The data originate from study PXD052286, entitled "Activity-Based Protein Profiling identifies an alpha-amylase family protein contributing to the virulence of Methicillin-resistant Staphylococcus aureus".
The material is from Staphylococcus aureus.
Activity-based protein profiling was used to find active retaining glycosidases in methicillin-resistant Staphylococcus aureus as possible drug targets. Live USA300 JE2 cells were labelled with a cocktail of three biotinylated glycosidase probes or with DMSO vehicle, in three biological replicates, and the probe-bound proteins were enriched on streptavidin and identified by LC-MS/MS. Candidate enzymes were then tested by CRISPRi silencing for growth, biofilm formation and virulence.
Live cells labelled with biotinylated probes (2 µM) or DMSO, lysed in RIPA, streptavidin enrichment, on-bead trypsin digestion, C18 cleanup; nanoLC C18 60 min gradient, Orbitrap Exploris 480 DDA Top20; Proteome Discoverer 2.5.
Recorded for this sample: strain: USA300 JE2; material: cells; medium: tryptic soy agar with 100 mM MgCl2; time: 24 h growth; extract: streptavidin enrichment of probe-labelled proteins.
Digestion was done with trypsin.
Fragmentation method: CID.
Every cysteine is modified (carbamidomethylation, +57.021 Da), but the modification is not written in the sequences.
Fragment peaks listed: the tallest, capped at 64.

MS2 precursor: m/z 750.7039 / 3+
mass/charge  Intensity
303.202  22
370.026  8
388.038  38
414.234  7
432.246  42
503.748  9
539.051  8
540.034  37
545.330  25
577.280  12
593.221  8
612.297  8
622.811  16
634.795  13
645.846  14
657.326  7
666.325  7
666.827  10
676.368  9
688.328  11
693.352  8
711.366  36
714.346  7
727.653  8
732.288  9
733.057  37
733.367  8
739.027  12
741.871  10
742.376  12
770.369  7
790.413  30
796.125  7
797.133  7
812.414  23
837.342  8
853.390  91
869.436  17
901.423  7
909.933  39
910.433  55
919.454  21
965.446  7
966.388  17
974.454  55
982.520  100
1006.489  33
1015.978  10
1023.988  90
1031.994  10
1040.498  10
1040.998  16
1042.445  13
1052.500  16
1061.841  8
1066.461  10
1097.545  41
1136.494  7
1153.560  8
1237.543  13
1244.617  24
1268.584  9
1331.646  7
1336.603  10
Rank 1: AVGPTGEVTGIDFSENMLEVGK
Est. probability: 99%
Mods: none; Error: +0.6 ppm; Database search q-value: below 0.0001; Precursor neutral mass: 2249.090 Da
Annotated peaks: y3 303.202 | y4-H2O 414.234 | y4 432.246 | y9²⁺ 503.748 | y5 545.330 | y10²⁺ 577.280 | b7 612.297 | y11²⁺ 634.795 | y6 676.368 | b8-H2O 693.352 | b8 711.366 | y14²⁺ 770.369 | y7 790.413 | b9 812.414 | b10 869.436 | y8 919.454 | b11 982.520 | y9 1006.489 | y20-NH3²⁺ 1031.994 | y20²⁺ 1040.498 | y20²⁺ M+1 1040.998 | b12 1097.545 | y10 1153.560 | b13 1244.617 | y11 1268.584 | b14 1331.646